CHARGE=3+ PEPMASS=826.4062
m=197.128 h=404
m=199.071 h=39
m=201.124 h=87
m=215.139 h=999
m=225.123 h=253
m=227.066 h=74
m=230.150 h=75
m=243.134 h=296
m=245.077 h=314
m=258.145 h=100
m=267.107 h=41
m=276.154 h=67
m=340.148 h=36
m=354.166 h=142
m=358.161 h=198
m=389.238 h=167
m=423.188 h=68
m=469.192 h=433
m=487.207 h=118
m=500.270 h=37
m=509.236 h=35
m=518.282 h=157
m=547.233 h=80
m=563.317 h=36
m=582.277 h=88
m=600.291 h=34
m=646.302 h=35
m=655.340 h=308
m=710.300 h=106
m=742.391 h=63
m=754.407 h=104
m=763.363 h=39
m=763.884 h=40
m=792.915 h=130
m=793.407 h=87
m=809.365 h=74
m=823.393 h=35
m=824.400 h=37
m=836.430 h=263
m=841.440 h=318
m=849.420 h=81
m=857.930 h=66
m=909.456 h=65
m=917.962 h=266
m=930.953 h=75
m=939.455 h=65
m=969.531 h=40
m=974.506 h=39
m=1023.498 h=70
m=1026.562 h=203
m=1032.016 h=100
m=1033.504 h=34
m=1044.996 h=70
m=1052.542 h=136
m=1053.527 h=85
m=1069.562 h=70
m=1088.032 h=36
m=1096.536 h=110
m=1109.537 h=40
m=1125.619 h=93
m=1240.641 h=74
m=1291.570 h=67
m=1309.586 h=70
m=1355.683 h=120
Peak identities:
mz,ion
276.154,y2 +EK
389.238,y3 +L
518.282,y4 +E
655.340,y5 +H
754.407,y6 +V
841.440,y7 +S
969.531,y8 +K
1026.562,y9 +G
1125.619,y10 +V
563.317,y10(2+)
1240.641,y11 +D
1355.683,y12 +D
763.884,y13(2+) +K[+43.0058]
857.930,y15(2+) +ST
939.455,y16(2+) +Y
1053.527,y18(2+) +DL
243.134,b2 +EL
487.207,b4 +ED
600.291,b5 +L
763.363,b6 +Y
1044.996,b18(2+)
258.145,y2-H2O
500.270,y4-H2O
824.400,y7-NH3
849.420,y15-NH3(2+)
930.953,y16-NH3(2+)
1109.537,y19-NH3(2+)
225.123,b2-H2O
354.166,b3-H2O
469.192,b4-H2O
582.277,b5-H2O
215.139,a2
227.066,internal ED-H2O
245.077,internal ED
267.107,internal HE
340.148,internal LED-H2O
358.161,internal LED
509.236,internal HELE
Potential peptides:
1) ELEDLYSTK[+43.0058]DDVGKSVHELEK: very weak, 35%
2) anything else: moderate, 65%
Observed mass: 2476.197 Da

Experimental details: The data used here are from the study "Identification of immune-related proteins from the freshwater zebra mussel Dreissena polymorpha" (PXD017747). Material from Dreissena polymorpha was analysed. The proteins had been digested by trypsin. Instrument = Q Exactive HF.